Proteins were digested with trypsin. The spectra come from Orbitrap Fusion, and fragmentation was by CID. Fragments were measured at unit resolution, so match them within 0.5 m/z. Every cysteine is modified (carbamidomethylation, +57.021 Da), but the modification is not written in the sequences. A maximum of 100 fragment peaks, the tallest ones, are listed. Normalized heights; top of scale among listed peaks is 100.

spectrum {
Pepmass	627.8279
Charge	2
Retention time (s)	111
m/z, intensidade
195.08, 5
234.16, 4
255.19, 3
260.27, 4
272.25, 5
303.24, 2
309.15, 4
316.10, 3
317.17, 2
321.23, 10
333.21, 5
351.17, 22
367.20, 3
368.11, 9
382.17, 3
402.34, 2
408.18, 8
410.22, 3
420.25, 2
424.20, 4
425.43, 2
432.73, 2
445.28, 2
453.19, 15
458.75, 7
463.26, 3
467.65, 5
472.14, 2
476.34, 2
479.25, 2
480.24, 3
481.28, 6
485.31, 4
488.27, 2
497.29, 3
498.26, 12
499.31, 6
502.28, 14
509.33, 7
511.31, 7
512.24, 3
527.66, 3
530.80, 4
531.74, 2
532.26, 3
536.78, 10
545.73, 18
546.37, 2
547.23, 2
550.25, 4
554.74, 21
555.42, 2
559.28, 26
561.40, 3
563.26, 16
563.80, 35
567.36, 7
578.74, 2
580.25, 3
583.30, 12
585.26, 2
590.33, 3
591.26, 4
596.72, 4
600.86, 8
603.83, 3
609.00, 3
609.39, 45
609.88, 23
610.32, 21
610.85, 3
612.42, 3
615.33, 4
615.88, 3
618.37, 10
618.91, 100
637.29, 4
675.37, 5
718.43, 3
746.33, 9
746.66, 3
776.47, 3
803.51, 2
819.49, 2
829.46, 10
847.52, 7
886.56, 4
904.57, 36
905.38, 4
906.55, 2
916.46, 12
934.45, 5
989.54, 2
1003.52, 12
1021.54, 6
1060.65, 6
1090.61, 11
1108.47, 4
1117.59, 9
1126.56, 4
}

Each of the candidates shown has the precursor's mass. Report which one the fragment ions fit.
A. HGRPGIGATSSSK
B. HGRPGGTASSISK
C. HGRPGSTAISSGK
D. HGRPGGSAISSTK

Choice A (HGRPGIGATSSSK). Series b and y, matched ions: 25 for A, 14 for B, 10 for C and 11 for D.

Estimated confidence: 99%
Ion assignments:
- prec-H2O(2+), 618.91
- y10, 904.57
- y12(2+), 559.28
- b3, 351.17
- y6-NH3, 563.26
- b11-H2O, 1003.52
- b10-H2O, 916.46
- b12-H2O, 1090.61
- b6, 618.37
- b9-H2O, 829.46
- y3, 321.23
- b8, 746.33
- y12, 1117.59
- y4, 408.18
- y5, 509.33
- b9, 847.52
- y11, 1060.65
- b11, 1021.54
- b10, 934.45
- b7, 675.37
- b3-H2O, 333.21
- b2, 195.08
- y2, 234.16
- y7, 637.29
- y10-H2O, 886.56
- y10 13C, 905.38
- b12, 1108.47
- a8, 718.43
- a6, 590.33
- y6, 580.25
- a4, 420.25
- a9, 819.49
- y3-H2O, 303.24
- b5-NH3, 488.27